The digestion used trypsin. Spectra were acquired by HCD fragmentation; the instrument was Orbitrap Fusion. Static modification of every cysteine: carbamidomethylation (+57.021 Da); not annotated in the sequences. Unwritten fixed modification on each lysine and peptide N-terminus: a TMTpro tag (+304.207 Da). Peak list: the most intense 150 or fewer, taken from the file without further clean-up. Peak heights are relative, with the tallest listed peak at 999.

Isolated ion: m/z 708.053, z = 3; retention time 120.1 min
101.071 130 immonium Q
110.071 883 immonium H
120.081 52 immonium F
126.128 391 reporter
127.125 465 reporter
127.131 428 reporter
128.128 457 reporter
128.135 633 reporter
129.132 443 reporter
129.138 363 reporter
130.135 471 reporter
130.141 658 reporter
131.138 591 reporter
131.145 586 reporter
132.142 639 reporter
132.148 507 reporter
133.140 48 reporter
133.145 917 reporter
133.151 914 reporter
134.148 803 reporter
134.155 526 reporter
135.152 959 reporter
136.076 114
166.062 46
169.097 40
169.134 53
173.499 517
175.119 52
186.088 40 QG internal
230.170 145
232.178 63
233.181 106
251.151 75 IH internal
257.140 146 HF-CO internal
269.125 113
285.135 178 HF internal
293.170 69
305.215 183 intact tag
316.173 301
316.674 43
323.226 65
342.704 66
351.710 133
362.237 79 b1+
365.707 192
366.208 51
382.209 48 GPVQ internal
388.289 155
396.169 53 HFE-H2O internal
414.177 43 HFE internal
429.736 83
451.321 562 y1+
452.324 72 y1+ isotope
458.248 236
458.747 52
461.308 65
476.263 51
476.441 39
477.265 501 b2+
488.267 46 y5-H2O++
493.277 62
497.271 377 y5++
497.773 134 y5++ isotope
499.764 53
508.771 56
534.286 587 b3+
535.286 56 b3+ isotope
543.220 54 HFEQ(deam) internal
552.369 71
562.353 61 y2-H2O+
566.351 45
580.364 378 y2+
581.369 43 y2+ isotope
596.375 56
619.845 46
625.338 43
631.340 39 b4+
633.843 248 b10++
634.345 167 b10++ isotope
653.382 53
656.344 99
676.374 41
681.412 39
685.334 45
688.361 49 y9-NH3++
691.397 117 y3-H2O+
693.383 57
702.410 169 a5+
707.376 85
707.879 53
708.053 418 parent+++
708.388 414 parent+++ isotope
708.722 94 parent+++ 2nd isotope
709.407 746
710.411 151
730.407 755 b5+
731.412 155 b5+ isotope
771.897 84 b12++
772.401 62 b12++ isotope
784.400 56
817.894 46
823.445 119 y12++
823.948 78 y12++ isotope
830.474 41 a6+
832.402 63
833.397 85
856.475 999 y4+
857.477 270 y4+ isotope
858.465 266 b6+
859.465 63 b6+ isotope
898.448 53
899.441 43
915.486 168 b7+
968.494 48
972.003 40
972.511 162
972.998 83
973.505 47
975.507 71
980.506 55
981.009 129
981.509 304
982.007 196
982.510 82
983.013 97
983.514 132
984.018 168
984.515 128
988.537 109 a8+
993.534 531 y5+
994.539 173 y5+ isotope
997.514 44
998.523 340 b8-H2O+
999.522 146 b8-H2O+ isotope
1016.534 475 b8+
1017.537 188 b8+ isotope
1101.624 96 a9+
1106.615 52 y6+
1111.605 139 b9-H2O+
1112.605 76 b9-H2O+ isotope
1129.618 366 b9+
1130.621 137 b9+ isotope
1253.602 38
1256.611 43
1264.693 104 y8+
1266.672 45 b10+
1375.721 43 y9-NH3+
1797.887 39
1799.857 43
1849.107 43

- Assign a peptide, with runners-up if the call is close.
  #1 GDGPVQGTIHFEQ(deam)K [99%]

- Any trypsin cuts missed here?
  It has none.

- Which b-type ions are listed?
  b1, b2, b3, b4, b5, b6, b7, b8, b9, b10 and b12.